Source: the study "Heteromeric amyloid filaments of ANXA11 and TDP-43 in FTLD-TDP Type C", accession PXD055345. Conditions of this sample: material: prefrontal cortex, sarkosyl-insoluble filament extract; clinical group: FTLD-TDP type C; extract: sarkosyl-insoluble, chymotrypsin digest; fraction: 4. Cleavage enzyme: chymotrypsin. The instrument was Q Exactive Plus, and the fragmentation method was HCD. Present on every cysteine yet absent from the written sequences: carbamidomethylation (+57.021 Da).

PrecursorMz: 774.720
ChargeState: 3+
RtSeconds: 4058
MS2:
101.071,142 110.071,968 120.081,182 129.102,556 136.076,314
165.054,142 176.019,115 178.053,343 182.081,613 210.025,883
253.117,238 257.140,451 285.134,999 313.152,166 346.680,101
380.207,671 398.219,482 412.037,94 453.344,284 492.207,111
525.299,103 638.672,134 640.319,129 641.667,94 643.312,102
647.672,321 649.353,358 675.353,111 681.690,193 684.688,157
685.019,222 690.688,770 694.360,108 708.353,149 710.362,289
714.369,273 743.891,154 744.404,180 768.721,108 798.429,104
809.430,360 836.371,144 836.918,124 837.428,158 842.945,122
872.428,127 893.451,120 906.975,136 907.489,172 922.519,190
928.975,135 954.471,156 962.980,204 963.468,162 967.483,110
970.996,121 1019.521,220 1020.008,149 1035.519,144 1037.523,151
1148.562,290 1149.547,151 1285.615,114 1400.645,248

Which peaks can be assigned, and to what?
182.081 is y1 +Y, 253.117 is y2 +A, 836.371 is y7, 1148.562 is y10 +GRV, 1285.615 is y11 +H, 643.312 is y11^2, 1400.645 is y12 +D, 962.980 is y17^2, 1019.521 is y18^2 +L, 285.134 is b2 +HF, 398.219 is b3 +L, 710.362 is b6 +PSQ, 809.430 is b7 +V, 922.519 is b8 +I, 1037.523 is b9 +D, 694.360 is b12^2 +HGR, 743.891 is b13^2 +V, 842.945 is b15^2 +PT, 906.975 is b16^2 +Q, 970.996 is b17^2 +Q, 1035.519 is b18^2 +E, 492.207 is y4-H2O, 954.471 is y17-NH3^2, 380.207 is b3-H2O, 346.680 is b6-H2O^2, 257.140 is a2, 768.721 is parent-H2O^3, 525.299 is int(PSQVI), 101.071 is imm. Q, 110.071 is imm. H, 120.081 is imm. F, 136.076 is imm. Y

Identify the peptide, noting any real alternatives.
HFLPSQVIDHGRVPTQQEAY
Confidence: strong, 90%
Alternative assignments: none

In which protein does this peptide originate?
Choline dehydrogenase, mitochondrial (CHDH, Q8NE62), residues 401 to 420.

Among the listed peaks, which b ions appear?
b2, b3, b6, b7, b8, b9, b12, b13, b15, b16, b17 and b18.

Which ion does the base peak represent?
The peak at m/z 285.134 belongs to b2, i.e. the first 2 residues (HF), charge 1+.